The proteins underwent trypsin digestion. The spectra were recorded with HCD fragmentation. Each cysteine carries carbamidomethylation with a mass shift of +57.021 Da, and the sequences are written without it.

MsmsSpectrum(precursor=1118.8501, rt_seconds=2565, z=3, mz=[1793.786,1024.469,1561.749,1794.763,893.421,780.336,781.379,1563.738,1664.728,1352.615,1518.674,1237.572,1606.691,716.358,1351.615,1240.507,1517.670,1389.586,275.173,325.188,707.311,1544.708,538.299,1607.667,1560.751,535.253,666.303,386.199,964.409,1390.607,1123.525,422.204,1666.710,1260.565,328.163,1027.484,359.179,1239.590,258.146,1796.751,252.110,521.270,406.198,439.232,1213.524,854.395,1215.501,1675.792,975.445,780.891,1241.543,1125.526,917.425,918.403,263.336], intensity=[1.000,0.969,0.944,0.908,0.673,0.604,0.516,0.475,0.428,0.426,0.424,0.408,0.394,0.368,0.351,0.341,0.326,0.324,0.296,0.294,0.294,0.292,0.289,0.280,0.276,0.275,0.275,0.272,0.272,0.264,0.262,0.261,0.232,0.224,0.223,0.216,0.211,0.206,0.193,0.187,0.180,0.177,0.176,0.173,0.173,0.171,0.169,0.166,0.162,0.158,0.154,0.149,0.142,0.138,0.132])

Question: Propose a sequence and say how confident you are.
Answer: FGVSYPEHLDDEQFEPLNNVMLNMMEQK [0.99]

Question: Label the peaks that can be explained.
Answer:
* 1793.786 = b15
* 1024.469 = y8
* 1561.749 = y13
* 893.421 = y7
* 780.336 = y6
* 781.379 = y13++
* 1664.728 = b14
* 1352.615 = y22++
* 1518.674 = b13 iso1
* 1237.572 = y10
* 1351.615 = y11
* 1517.670 = b13
* 1389.586 = b12
* 275.173 = y2
* 325.188 = internal-PLN
* 1544.708 = y13-NH3
* 538.299 = internal-PLNNV
* 535.253 = y4
* 666.303 = y5
* 386.199 = y3-H2O
* 1123.525 = y9
* 1260.565 = b11
* 328.163 = internal-NNV
* 258.146 = y2-NH3
* 439.232 = internal-PLNN
* 917.425 = b8

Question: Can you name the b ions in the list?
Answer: b8, b11, b12, b13, b14 and b15.